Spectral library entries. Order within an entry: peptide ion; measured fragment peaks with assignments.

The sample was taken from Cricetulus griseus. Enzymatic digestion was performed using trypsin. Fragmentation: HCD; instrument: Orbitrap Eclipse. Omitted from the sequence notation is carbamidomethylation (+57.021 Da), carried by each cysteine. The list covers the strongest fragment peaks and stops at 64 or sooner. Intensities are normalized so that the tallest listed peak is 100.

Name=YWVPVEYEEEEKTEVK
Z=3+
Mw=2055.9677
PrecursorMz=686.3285
#mz,I,annotation
444.244,100,
350.149,69,b2
804.881,63,y13++
322.154,39,a2
191.081,32,
197.128,29,
668.361,28,
854.416,23,y14++
169.133,22,
1157.484,20,
326.170,18,int PVE
1028.442,18,
706.828,13,y11++
298.139,13,
1158.503,13,
1412.650,12,y11
521.239,11,
215.138,11,
187.144,10,
246.180,10,y2
991.484,10,y8
1283.603,10,y10
941.420,8,
1121.543,8,y9 13C
1120.533,8,y9
781.383,8,
540.811,8,
654.346,8,
251.149,8,
678.278,7,
634.320,7,
1258.553,7,
537.262,6,
756.854,6,y12++ 13C
187.086,6,
756.354,6,y12++
629.814,6,
677.856,5,
406.209,5,
540.268,5,
796.376,5,y13-NH3++
1414.626,5,
677.329,5,
203.102,5,
276.155,5,
923.489,4,
231.097,4,
223.155,4,
1139.505,4,
536.921,4,y13+++
1511.710,4,y12
795.880,4,y13-H2O++
159.092,4,imm(W)
1363.575,4,
332.162,4,
747.330,4,
265.119,4,
1095.581,4,
169.096,4,
769.431,3,
1133.545,3,
476.270,3,y4
651.285,3,
618.276,3,int PVEYE
Certainty: confident, 99%